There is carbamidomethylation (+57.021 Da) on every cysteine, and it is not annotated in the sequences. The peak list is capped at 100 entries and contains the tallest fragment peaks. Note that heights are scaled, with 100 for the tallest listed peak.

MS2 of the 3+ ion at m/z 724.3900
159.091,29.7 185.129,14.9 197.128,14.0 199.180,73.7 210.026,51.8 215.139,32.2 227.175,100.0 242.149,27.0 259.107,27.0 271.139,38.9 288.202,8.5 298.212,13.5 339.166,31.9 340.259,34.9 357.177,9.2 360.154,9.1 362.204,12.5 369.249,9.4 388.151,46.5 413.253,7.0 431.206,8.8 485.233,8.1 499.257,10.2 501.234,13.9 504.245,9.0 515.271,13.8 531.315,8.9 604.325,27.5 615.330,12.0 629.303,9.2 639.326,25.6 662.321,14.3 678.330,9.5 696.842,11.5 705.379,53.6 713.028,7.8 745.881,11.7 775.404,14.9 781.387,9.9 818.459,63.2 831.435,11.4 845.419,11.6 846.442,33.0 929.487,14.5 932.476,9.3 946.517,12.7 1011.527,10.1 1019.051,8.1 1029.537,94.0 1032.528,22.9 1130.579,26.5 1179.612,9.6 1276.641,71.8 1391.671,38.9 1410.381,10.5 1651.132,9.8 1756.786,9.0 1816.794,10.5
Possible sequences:
- ILLAAGAAVDPFWALYSQHK 0.99
PTMs: none
Precursor error: -4.3 ppm
Bond coverage: 13 of 19
Species: Caenorhabditis elegans
Peak annotations:
immonium W	159.09
LA internal	185.13
a2	199.18
b2	227.18
AAV internal	242.15
AAGA internal	271.14
LLA internal	298.21
b3	340.26
AAVD internal	357.18
DPF internal	360.15
LLAA internal	369.25
PFW internal	431.21
y4	499.26
PFWAL internal	615.33
y5	662.32
y12 2+	745.88
y6	775.40
y13 2+	781.39
y15 2+	845.42
y7	846.44
y19 2+	1029.54
y8	1032.53
y10	1276.64
y11	1391.67

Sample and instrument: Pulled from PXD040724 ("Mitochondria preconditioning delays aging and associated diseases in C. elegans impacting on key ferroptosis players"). The analysed material came from Caenorhabditis elegans. Experimental condition: material: whole worms; extract: tryptic digest of worm lysate. The proteins underwent trypsin digestion. What were the spectra measured on? Q Exactive.